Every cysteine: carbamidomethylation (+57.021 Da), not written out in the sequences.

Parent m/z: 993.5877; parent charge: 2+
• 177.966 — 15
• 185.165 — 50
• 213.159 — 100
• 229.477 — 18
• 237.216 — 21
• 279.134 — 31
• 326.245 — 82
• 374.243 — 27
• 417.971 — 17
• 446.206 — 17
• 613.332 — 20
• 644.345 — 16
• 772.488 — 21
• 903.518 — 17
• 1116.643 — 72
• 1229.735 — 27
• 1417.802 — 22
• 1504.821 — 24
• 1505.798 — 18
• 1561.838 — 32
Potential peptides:
  IVLVGSGMIGGVMATLIVQK, probability 90%
Modifications: none
Theoretical neutral mass: 1985.1417 Da
Precursor error: +9.6 ppm
Intensity explained: 73%
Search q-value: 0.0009
Neutral mass: 1985.161 Da
Order not fixed by the main ion series: I1-V2, G7-M8, G10-V12, A14-I17, V18-K20
Annotation:
m/z 185.165: a2
m/z 213.159: b2
m/z 326.245: b3
m/z 374.243: y3
m/z 772.488: y7
m/z 903.518: y8
m/z 1116.643: y11
m/z 1229.735: y12
m/z 1417.802: y14
m/z 1504.821: y15
m/z 1561.838: y16

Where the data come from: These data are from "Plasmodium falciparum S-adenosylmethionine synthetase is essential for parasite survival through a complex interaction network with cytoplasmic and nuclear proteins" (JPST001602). Sample conditions: organism: Plasmodium falciparum; strain: NF54; extract: streptavidin pull-down of biotinylated proteins; method: nanoLC-MS/MS Orbitrap Exploris 480 DDA positive mode. Digested with trypsin. Fragmentation method: HCD.